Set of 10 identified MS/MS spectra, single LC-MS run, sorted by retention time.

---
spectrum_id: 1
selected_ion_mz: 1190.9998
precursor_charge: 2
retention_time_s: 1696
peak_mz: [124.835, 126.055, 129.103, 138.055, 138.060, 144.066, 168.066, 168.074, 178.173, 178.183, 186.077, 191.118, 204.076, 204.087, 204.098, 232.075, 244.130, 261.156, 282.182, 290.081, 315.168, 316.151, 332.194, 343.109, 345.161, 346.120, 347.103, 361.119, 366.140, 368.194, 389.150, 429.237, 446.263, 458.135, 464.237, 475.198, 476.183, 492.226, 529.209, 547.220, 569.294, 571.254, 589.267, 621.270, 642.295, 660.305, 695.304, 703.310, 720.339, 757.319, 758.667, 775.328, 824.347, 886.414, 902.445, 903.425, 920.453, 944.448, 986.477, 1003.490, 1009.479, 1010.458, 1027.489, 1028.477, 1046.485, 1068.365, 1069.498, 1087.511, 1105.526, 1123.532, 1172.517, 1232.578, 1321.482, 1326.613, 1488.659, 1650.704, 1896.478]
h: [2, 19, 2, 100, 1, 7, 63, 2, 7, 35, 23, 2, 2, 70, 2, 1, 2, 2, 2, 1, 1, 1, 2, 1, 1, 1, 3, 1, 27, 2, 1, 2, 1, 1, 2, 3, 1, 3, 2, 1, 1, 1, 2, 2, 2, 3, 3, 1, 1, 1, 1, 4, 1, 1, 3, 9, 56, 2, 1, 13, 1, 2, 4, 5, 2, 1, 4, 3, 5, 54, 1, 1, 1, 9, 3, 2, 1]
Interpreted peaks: 261.156 (y2), 332.194 (y3), 492.226 (y4), 621.270 (y5), 720.339 (y6), 429.237 (b4), 589.267 (b5), 660.305 (b6), 129.103 (y1-18), 244.130 (y2-17), 315.168 (y3-17), 475.198 (y4-17), 703.310 (y6-17), 282.182 (b3-18), 571.254 (b5-18), 642.295 (b6-18), 757.319 (b7-17), 138.055 (HexNAc fragment), 144.066 (HexNAc fragment), 168.066 (HexNAc-2H2O), 186.077 (HexNAc-H2O), 204.087 (HexNAc), 366.140 (HexHexNAc), 920.453 (Y0), 1123.532 (Y1), 1326.613 (Y2), 1488.659 (Y3), 232.075 (internal C[+57.0215]A), 290.081 (internal EC[+57.0215]), 316.151 (internal SVE), 343.109 (internal EC[+57.0215]A-18), 346.120 (internal C[+57.0215]AN), 361.119 (internal EC[+57.0215]A), 389.150 (internal VEC[+57.0215]), 476.183 (internal SVEC[+57.0215])
Proposed sequence: LSVEC[+57.0215]AN[+1460.5288]K (90%)
Monoisotopic mass: 2379.9721 Da
Precursor mass error: +5.4 ppm
Matched intensity: 74%
Protein: Synaptophysin (Syp, Q62277)
Species: Mus musculus

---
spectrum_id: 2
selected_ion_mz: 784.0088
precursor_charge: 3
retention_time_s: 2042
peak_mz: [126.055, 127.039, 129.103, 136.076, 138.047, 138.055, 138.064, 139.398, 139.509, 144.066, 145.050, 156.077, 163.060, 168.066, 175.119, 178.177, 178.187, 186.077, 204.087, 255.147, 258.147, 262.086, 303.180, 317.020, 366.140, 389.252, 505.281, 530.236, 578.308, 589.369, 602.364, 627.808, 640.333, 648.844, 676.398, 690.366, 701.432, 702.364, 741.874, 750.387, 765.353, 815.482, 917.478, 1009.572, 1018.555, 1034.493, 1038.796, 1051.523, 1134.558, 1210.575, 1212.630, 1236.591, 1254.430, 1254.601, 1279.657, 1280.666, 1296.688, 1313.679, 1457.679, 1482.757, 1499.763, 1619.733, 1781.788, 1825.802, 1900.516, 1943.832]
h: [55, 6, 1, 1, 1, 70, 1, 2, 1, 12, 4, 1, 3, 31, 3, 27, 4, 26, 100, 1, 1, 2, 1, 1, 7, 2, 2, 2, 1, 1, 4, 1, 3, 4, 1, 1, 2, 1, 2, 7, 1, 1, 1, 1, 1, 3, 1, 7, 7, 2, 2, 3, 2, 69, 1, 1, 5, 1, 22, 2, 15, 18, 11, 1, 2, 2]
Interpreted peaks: 175.119 (y1), 389.252 (y3), 589.369 (y5), 676.398 (y6), 262.086 (b2), 138.055 (HexNAc fragment), 144.066 (HexNAc fragment), 168.066 (HexNAc-2H2O), 186.077 (HexNAc-H2O), 204.087 (HexNAc), 366.140 (HexHexNAc), 627.808 (Y1^2+), 1051.523 (Y0), 1254.601 (Y1), 1457.679 (Y2), 1619.733 (Y3), 1781.788 (Y4), 1943.832 (Y5)
Proposed sequence: TC[+57.0215]N[+1298.4760]SSLTLR (90%)
Monoisotopic mass: 2348.9888 Da
Precursor mass error: +6.7 ppm
Matched intensity: 67%

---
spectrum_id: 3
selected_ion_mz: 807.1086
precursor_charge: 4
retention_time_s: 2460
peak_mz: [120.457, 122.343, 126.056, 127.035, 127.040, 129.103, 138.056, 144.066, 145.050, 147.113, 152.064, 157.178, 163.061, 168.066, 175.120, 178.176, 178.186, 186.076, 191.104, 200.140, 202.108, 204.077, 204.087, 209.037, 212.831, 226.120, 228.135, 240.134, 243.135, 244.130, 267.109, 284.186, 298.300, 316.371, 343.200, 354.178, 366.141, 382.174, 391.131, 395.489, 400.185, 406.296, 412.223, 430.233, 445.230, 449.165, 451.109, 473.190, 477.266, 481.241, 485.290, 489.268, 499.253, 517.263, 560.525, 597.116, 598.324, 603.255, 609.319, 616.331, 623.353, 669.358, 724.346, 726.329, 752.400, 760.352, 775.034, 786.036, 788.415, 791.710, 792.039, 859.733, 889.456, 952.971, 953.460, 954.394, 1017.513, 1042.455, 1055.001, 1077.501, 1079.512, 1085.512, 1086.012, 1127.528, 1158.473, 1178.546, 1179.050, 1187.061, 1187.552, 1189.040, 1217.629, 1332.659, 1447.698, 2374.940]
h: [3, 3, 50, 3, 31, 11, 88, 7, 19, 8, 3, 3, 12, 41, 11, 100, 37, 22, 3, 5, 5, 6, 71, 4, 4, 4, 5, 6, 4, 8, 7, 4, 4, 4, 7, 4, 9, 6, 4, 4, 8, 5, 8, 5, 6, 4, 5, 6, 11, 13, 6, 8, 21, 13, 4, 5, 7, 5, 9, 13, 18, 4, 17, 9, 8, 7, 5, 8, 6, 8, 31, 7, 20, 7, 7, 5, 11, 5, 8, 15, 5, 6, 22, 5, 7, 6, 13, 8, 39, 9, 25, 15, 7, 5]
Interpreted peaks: 175.120 (y1), 623.353 (y5), 752.400 (y6), 889.456 (y7), 445.230 (y7^2+), 1017.513 (y8), 1217.629 (y10), 609.319 (y10^2+), 267.109 (b2), 724.346 (b6), 138.056 (HexNAc fragment), 144.066 (HexNAc fragment), 168.066 (HexNAc-2H2O), 186.076 (HexNAc-H2O), 204.087 (HexNAc), 366.141 (HexHexNAc), 791.710 (Y1^3+), 1085.512 (Y0^2+), 1187.061 (Y1^2+), 792.039 (Y1^3+ isotope), 1086.012 (Y0^2+ isotope)
Proposed sequence: HEN[+1054.3700]NTKDNSIQHEFSLTR via the M+1 peak (90%)
Monoisotopic mass: 3223.3899 Da
Matched intensity: 38%
Protein: Thy-1 membrane glycoprotein (Thy1, P01831)
Species: Mus musculus

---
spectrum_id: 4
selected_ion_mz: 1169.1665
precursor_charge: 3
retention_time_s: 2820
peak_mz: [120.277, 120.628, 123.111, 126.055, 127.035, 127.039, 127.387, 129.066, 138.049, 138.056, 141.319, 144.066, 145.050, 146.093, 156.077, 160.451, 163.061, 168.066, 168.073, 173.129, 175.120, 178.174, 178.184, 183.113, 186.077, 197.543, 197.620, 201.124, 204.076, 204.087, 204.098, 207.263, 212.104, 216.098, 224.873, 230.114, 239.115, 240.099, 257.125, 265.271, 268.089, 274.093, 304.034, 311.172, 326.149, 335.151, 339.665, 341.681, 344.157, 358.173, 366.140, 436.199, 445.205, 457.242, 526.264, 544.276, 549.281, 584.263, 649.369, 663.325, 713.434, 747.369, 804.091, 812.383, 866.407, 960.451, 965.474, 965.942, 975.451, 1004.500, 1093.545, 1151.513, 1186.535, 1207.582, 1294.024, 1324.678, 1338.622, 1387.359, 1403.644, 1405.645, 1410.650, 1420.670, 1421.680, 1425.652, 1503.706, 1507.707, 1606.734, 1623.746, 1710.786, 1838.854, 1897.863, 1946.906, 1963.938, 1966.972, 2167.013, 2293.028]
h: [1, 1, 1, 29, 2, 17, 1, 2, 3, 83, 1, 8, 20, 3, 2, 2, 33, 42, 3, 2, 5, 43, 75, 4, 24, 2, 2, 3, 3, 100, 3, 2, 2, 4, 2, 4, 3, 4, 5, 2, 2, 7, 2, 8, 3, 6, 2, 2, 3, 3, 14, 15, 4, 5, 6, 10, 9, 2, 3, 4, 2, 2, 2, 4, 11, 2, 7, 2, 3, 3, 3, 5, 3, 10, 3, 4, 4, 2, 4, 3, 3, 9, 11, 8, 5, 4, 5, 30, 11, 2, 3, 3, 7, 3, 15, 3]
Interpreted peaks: 175.120 (y1), 335.151 (y2), 436.199 (y3), 549.281 (y4), 663.325 (y5), 1004.500 (y8), 1420.670 (y12), 1507.707 (y13), 201.124 (b2), 457.242 (b4), 544.276 (b5), 960.451 (b9), 1403.644 (y12-17), 183.113 (b2-18), 311.172 (b3-18), 526.264 (b5-18), 812.383 (b8-17), 173.129 (a2), 138.056 (HexNAc fragment), 144.066 (HexNAc fragment), 168.066 (HexNAc-2H2O), 186.077 (HexNAc-H2O), 204.087 (HexNAc), 366.140 (HexHexNAc), 1963.938 (Y0), 2167.013 (Y1), 212.104 (internal TQ-18), 216.098 (internal QS), 230.114 (internal TQ), 257.125 (internal QQ), 326.149 (internal QQS-18), 344.157 (internal QQS), 358.173 (internal TQQ), 445.205 (internal TQQS), 1421.680 (y12 isotope)
Proposed sequence: VTQQSPTSMNQVN[+1540.5285]LTC[+57.0215]R via the M+1 peak (90%)
Monoisotopic mass: 3503.4537 Da
Matched intensity: 50%

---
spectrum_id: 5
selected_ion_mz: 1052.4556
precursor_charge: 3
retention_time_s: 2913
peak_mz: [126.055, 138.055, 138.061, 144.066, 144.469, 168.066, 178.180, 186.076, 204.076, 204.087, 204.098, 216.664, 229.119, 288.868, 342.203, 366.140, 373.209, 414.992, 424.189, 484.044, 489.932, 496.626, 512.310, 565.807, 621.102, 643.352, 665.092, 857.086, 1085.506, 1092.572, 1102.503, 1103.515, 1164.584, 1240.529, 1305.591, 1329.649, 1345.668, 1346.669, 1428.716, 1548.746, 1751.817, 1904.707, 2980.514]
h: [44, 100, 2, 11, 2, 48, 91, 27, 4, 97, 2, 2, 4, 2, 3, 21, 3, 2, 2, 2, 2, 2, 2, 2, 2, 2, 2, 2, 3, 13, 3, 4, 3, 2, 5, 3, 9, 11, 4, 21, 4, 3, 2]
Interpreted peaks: 229.119 (b2), 342.203 (b3), 512.310 (b5), 643.352 (b6), 1102.503 (b10), 138.055 (HexNAc fragment), 144.066 (HexNAc fragment), 168.066 (HexNAc-2H2O), 186.076 (HexNAc-H2O), 204.087 (HexNAc), 366.140 (HexHexNAc), 1345.668 (Y0), 1548.746 (Y1), 1751.817 (Y2), 1103.515 (b10 isotope), 1346.669 (Y0 isotope)
Proposed sequence: VELVAMNETDPK plus an N-glycan near 1810 Da; its composition is open (90%)

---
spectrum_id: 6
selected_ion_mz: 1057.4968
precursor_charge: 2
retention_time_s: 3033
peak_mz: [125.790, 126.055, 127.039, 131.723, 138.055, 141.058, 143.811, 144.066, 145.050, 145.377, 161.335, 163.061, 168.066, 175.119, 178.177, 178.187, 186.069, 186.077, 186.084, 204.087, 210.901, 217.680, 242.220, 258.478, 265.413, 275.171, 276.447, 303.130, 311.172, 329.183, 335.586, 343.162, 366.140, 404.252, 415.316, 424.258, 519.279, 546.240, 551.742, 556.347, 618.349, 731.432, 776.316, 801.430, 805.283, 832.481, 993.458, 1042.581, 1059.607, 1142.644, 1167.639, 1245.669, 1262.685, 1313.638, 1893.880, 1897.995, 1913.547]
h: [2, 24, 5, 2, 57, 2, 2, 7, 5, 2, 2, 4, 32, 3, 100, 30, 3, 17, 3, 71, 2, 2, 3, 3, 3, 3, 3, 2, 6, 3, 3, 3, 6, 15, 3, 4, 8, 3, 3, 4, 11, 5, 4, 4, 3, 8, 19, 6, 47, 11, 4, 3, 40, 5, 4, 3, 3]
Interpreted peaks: 404.252 (y4), 519.279 (y5), 618.349 (y6), 731.432 (y7), 832.481 (y8), 329.183 (b3), 311.172 (b3-18), 424.258 (b4-18), 138.055 (HexNAc fragment), 144.066 (HexNAc fragment), 168.066 (HexNAc-2H2O), 186.077 (HexNAc-H2O), 204.087 (HexNAc), 366.140 (HexHexNAc), 1059.607 (Y0), 1262.685 (Y1)
Proposed sequence: N[+1054.3700]LTIVDSGLK (90%)
Monoisotopic mass: 2112.9672 Da
Precursor mass error: +5.6 ppm
Matched intensity: 53%

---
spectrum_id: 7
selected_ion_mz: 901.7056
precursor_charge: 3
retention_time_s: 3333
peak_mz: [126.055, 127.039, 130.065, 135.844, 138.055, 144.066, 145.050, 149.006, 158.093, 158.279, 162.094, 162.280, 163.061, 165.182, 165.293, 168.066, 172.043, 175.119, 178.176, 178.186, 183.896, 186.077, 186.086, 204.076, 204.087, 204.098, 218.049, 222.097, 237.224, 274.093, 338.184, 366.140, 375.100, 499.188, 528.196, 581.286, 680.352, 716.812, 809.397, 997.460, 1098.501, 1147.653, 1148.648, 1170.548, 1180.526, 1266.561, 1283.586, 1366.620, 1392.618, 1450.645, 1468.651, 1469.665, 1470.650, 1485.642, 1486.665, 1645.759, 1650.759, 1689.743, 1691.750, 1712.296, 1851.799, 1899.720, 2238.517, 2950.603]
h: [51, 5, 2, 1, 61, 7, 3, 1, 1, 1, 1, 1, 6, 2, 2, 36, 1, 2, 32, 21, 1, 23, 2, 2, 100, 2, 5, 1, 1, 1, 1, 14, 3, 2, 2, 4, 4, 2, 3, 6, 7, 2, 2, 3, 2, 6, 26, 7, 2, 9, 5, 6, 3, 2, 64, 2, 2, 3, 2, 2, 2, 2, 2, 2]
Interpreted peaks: 175.119 (y1), 338.184 (y2), 581.286 (y4), 680.352 (y5), 809.397 (y6), 997.460 (y8), 1098.501 (y9), 186.086 (b2), 158.093 (a2), 138.055 (HexNAc fragment), 144.066 (HexNAc fragment), 168.066 (HexNAc-2H2O), 186.077 (HexNAc-H2O), 204.087 (HexNAc), 366.140 (HexHexNAc), 528.196 (Hex2HexNAc), 1283.586 (Y0), 1486.665 (Y1), 1689.743 (Y2), 1851.799 (Y3)
Proposed sequence: N[+1419.5022]ATGMEVGWYR (90%)
Monoisotopic mass: 2702.0787 Da
Precursor mass error: +6.0 ppm
Matched intensity: 64%

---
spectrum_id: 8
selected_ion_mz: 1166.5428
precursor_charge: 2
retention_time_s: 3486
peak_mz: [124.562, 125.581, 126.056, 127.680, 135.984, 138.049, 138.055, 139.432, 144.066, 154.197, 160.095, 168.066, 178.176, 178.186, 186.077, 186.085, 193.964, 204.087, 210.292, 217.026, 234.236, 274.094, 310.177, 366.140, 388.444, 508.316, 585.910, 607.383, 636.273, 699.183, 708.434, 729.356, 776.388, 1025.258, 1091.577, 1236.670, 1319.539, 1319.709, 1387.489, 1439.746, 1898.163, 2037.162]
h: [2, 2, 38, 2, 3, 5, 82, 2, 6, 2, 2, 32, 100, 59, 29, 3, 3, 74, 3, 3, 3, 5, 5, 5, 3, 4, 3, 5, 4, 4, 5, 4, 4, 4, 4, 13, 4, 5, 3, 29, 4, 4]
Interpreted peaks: 310.177 (y2), 508.316 (y4), 607.383 (y5), 708.434 (y6), 729.356 (b6), 138.055 (HexNAc fragment), 144.066 (HexNAc fragment), 168.066 (HexNAc-2H2O), 186.077 (HexNAc-H2O), 204.087 (HexNAc), 366.140 (HexHexNAc), 1236.670 (Y0), 1439.746 (Y1)
Proposed sequence: WINDTVVVYK plus an N-glycan near 1095 Da; its composition is open (90%)

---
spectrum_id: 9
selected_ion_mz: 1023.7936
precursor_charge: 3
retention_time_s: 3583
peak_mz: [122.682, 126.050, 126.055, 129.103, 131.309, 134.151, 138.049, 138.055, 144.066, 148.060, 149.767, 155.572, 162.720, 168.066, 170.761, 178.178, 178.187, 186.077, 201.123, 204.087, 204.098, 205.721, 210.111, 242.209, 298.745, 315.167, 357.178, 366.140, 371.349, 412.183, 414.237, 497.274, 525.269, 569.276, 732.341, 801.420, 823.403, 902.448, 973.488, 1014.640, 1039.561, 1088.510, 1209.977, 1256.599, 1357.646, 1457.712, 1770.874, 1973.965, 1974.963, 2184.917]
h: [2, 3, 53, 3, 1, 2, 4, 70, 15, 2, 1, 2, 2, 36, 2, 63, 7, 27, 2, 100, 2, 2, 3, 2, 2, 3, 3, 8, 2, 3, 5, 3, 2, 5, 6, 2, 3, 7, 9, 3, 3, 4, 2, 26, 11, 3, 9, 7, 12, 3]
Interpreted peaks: 569.276 (y4), 732.341 (y5), 902.448 (y7), 973.488 (y8), 1088.510 (y9), 1256.599 (y11), 1357.646 (y12), 201.123 (b2), 315.167 (b3), 414.237 (b4), 129.103 (y1-18), 497.274 (b5-18), 138.055 (HexNAc fragment), 144.066 (HexNAc fragment), 168.066 (HexNAc-2H2O), 186.077 (HexNAc-H2O), 204.087 (HexNAc), 366.140 (HexHexNAc), 1770.874 (Y0), 1973.965 (Y1), 357.178 (internal DAGI), 412.183 (internal PADAG), 525.269 (internal PADAGI), 1974.963 (Y1 isotope)
Proposed sequence: ISN[+1298.4760]VTPADAGIYYC[+57.0215]VK (90%)
Monoisotopic mass: 3068.3418 Da
Precursor mass error: +5.6 ppm
Matched intensity: 68%
Protein: Tyrosine-protein phosphatase non-receptor type substrate 1 (Sirpa, P97797)
Species: Mus musculus

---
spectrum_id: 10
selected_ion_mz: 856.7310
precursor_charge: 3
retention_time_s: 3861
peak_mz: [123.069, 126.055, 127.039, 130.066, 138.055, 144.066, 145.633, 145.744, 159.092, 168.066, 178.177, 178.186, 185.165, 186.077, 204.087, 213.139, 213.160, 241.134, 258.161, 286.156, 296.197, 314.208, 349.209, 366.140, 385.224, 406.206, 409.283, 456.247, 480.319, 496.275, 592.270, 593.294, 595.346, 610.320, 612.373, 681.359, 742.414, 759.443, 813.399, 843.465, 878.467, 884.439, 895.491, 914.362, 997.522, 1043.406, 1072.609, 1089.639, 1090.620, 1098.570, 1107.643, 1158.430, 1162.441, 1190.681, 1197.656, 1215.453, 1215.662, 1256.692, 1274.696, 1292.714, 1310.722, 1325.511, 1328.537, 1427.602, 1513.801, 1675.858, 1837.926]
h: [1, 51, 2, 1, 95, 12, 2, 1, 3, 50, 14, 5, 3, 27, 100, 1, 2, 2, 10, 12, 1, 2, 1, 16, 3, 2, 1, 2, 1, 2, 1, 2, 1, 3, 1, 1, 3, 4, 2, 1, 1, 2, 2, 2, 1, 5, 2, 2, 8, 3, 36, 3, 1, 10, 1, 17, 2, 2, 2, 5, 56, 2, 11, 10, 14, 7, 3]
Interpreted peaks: 349.209 (y3), 496.275 (y4), 610.320 (y5), 681.359 (y6), 895.491 (y8), 213.160 (b2), 314.208 (b3), 612.373 (b6), 759.443 (b7), 593.294 (y5-17), 878.467 (y8-17), 296.197 (b3-18), 409.283 (b4-18), 480.319 (b5-18), 595.346 (b6-17), 742.414 (b7-17), 843.465 (b8-17), 185.165 (a2), 138.055 (HexNAc fragment), 144.066 (HexNAc fragment), 168.066 (HexNAc-2H2O), 186.077 (HexNAc-H2O), 204.087 (HexNAc), 366.140 (HexHexNAc), 1107.643 (Y0), 1310.722 (Y1), 1513.801 (Y2), 1675.858 (Y3), 1837.926 (Y4)
Proposed sequence: VLTLAN[+1460.5288]FTTK (90%)
Monoisotopic mass: 2567.1623 Da
Precursor mass error: +3.4 ppm
Matched intensity: 69%
Protein: Thy-1 membrane glycoprotein (Thy1, P01831)
Species: Mus musculus

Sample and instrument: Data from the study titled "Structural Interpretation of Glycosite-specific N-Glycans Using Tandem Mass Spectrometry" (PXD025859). Conditions of this sample: organism: Mus musculus; material: brain; treatment: fucosidase. For digestion, trypsin was used. Instrument: Orbitrap Fusion Lumos (fragmentation by HCD).